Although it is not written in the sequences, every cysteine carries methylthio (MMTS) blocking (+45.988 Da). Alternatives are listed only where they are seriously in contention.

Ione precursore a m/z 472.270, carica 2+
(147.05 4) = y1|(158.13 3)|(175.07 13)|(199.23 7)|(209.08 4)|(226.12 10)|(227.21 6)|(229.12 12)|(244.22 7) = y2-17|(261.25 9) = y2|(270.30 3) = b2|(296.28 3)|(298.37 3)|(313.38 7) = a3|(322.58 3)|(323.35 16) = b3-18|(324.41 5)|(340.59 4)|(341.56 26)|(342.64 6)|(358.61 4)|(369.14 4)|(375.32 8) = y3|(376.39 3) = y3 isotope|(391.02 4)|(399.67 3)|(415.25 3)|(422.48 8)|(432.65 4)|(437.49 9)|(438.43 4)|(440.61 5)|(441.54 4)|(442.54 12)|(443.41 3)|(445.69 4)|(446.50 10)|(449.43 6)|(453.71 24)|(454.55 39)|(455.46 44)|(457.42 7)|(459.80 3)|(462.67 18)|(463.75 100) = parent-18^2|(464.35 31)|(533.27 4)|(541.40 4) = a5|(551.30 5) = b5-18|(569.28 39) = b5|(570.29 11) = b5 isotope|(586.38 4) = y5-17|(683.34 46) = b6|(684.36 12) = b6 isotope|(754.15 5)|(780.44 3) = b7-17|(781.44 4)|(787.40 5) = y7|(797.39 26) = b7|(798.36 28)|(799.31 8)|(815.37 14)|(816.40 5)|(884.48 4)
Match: RLAEVNNK (0.99)
Share of listed intensity explained: 42%; Protein's organism: Bemisia tabaci

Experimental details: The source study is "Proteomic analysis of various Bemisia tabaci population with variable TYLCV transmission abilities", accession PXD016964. This sample is of Bemisia tabaci origin. Recorded for this sample: material: whole adult insects; medium: cotton seedlings. Digestion: trypsin. Instrument of acquisition: LTQ Orbitrap Velos. The fragment scans are low resolution (about ±0.5 m/z).